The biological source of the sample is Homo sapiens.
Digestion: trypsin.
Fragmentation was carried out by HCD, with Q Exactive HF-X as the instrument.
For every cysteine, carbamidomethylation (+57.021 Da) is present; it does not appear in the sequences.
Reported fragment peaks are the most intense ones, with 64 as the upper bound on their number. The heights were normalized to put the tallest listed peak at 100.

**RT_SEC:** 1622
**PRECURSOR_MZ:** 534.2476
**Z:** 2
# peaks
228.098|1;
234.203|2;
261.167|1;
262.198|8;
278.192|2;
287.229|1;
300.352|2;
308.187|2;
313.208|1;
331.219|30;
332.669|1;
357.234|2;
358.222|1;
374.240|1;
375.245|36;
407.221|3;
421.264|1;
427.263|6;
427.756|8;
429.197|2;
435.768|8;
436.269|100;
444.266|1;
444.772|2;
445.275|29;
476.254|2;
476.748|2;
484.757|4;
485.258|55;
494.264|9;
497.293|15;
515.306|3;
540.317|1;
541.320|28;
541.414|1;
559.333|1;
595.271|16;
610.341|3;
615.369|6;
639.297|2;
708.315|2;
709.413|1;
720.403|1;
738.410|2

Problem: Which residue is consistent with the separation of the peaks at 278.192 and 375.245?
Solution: The match is proline (P): gap 97.053, residue mass 97.053.

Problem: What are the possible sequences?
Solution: {"R(+6)VS(ph)PS(ph)PPR(+6)": "99%"}

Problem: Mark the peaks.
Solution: 485.26 = precursor-H3PO4++; 375.25 = y3; 331.22 = b3-H3PO4; 541.32 = y5-H3PO4; 595.27 = b5-H3PO4; 262.20 = b2; 639.30 = y5; 357.23 = y3-H2O; 278.19 = y2; 429.20 = b3; 234.20 = a2; 708.32 = y6-H3PO4; 261.17 = y2-NH3; 358.22 = y3-NH3; 444.27 = y4-H3PO4

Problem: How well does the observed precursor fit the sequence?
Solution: Theoretical m/z = 534.2455, thus error = +3.9 ppm.

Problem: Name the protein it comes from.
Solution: Zinc finger protein 318 (ZNF318, Q5VUA4), residues 77 to 84.

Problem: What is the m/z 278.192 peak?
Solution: m/z 278.192 is due to y2, that is, the last 2 residues (PR), charge 1+.

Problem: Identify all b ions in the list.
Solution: b2 and b3.